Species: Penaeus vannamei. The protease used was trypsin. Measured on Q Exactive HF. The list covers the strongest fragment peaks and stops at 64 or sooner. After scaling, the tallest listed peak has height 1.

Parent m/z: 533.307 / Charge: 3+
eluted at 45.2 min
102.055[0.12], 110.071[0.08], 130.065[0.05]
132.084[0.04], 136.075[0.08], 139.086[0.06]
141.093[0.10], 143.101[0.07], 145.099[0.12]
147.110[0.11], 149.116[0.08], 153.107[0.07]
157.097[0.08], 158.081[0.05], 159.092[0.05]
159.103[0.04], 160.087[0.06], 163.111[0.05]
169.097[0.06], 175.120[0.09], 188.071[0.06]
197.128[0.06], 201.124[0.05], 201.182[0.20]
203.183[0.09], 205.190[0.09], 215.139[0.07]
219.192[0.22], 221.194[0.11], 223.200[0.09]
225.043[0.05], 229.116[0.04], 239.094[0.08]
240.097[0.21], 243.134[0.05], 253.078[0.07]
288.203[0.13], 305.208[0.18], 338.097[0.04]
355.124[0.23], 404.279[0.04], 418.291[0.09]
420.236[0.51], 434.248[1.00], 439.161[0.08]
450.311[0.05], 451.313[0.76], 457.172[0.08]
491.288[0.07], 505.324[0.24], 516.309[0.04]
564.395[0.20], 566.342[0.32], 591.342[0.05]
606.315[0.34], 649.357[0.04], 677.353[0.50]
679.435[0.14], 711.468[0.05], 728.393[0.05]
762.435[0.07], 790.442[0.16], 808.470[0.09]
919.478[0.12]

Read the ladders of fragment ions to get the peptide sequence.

The precursor at m/z 533.307 with charge 3+ has a neutral mass of 1596.899 Da.

The y ladder begins at 19.018 (water plus a proton) and is read from the C-terminus:
y1 451.313: +432.295 = K(+304.21)
y2 566.342: +115.029 = D
y3 679.435: +113.093 = L/I
y4 808.470: +129.035 = E
The gap from the last y ion to the whole peptide (MH+) is 789.44, which corresponds to an unresolved gap

Here is the b series, read from the N-terminus and starting from a proton (1.007):
b1 491.288: +490.281 = W with the terminal +304.21
b2 606.315: +115.027 = perhaps D
b3 677.353: +71.038 = A
b4 790.442: +113.089 = L/I
b5 919.478: +129.036 = E
Difference between MH+ less water and the last b ion: 660.42 = an unresolved gap

Reading, N- to C-terminus: (+304.21)-W(115.027 Da)ALELDK(+304.21) (unresolved stretches are given as masses). Any L could be I.

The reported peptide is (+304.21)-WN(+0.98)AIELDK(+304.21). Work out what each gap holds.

The gap of 115.027 is N(+0.98), calculated 115.027.
Its calculated mass is 1596.897 Da, and the precursor gives 1596.899.

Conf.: 99%
Peak annotations: imm. E 102.055; imm. W 159.092; y1 451.313; b1 491.288; y2 566.342; b2 606.315; a3 649.357; b3 677.353; y3 679.435; b4 790.442; y4 808.470; b5 919.478